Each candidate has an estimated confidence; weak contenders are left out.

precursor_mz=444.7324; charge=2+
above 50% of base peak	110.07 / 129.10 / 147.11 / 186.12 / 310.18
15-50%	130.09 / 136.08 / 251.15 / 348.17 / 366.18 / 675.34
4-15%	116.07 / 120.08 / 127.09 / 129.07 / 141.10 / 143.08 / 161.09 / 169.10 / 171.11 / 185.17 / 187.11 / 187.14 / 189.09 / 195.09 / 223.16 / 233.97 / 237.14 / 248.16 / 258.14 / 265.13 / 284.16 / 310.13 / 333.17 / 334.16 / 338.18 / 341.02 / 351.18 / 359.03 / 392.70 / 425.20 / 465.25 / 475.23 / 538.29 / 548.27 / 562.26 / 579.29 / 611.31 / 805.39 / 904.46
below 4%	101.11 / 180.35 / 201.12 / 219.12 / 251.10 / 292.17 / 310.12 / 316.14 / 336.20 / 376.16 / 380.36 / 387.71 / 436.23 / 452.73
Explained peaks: 147.11 (y1); 310.18 (y2); 425.20 (y3); 538.29 (y4); 675.34 (y5); 338.18 (y5(2+)); 387.71 (y6(2+)); 351.18 (b3); 579.29 (b5); 129.10 (y1-18); 130.09 (y1-17); 292.17 (y2-18); 333.17 (b3-18); 334.16 (b3-17); 562.26 (b5-17); 186.12 (a2); 223.16 (internal HL-28); 237.14 (internal VH); 251.15 (internal HL); 366.18 (internal HLD); 465.25 (internal VHLD); 101.11 (immonium K); 110.07 (immonium H); 136.08 (immonium Y)
Best candidate: NVHLDYK [99%]
Calculated mass: 887.4501 Da | Matched intensity: 70% | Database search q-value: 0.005 | Measured neutral mass: 887.450 Da | Stretches of unproven order: none

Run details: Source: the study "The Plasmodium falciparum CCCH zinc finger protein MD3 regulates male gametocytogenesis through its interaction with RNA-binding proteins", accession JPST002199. BioID proximity labelling in gametocytes, streptavidin enrichment of biotinylated proteins, then LC-MS/MS proteomics. Sample details: organism: Plasmodium falciparum. The proteins underwent trypsin digestion. Fragment ions were generated by HCD.